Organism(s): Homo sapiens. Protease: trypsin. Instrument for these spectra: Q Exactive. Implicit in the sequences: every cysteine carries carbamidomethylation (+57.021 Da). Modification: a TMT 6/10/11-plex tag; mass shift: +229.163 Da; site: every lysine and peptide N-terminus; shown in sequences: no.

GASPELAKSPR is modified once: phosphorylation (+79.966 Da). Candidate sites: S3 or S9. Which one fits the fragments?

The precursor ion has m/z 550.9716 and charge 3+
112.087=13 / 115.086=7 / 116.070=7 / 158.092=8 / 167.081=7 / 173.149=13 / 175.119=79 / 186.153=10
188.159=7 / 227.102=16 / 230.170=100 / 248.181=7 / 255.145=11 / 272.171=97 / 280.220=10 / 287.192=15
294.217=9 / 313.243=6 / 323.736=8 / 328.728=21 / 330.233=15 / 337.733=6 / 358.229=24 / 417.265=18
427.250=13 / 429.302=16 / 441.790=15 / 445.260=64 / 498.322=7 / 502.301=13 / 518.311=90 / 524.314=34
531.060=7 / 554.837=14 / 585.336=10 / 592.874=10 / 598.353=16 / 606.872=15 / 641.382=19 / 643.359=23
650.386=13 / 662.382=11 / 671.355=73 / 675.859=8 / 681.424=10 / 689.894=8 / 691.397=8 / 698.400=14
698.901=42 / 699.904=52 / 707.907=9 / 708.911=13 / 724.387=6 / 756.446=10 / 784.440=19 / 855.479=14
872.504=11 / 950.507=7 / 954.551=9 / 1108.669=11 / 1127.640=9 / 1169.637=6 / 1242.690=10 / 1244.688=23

The ion evidence from b(3) at 445.260, b(5) at 671.355 and b(6) at 784.440 matches a modified S9 and not a modification on S3. Position of the modification: S9. Written out: GASPELAKS[Phospho]PR.

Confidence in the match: 0.99
Peak annotations: 175.12 [y(1)], 272.17 [y(2)], 287.19 [b(1)], 358.23 [b(2)], 445.26 [b(3)], 671.36 [b(5)], 784.44 [b(6)], 855.48 [b(7)], 606.87 [b(8)^2+], 158.09 [y(1)-17], 255.15 [y(2)-17], 441.79 [y(6)-98^2+], 1108.67 [y(8)-98], 554.84 [y(8)-98^2+], 427.25 [b(3)-18], 598.35 [b(8)-17^2+], 641.38 [b(9)-98^2+], 330.23 [a(2)], 417.27 [a(3)], 643.36 [a(5)], 756.45 [a(6)], 518.31 [p-98^3+], 227.10 [PE internal], 429.30 [AK internal], 112.09 [imm(R-17)], 230.17 [tag ion]